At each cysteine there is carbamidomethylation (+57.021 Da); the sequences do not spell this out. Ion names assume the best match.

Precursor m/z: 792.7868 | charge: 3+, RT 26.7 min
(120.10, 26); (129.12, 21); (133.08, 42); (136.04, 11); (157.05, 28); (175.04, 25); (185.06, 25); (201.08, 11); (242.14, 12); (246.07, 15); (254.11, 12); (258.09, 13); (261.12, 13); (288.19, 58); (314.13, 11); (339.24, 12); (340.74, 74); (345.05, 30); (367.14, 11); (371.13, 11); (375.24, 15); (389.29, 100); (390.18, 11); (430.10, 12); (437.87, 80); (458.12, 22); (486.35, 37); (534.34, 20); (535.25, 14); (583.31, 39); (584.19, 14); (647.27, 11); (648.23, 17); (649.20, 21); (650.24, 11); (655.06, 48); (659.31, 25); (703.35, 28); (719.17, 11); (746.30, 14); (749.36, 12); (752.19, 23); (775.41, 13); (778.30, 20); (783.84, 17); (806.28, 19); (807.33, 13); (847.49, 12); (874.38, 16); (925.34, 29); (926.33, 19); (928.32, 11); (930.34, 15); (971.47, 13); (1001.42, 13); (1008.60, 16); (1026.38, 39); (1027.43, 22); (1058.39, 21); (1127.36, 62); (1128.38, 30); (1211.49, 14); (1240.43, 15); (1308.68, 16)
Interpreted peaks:
389.29  b7++
437.87  b8++
340.74  b6++
655.06  y14++
583.31  b5+
486.35  b9++
703.35  y15++
659.31  y7+
752.19  y16++
129.12  y1-H2O+
1308.68  y14+
874.38  b8+
375.24  y4-NH3+
930.34  y10+
746.30  y8+
584.19  b5+ M+1
971.47  b9+
1001.42  y11+
Putative peptide: VVRPMPPPPPPPIAALSPGLASSK
Estimated confidence: 99%
Alternatives: none
Calculated mass: 2375.3399 Da
Bonds covered: 10 of 23
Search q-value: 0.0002
Protein match: Anillin (scra, Q9V4P1)
Protein positions: 516-539

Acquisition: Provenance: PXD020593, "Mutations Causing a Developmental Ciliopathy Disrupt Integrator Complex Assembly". The study's record names Drosophila melanogaster and Homo sapiens. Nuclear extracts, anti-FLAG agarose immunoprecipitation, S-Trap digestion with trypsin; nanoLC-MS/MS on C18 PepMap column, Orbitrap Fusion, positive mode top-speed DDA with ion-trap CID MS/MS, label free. The enzyme used for digestion was trypsin. Acquisition was done on Orbitrap Fusion. Low-resolution MS/MS; allow 0.5 m/z on fragment masses.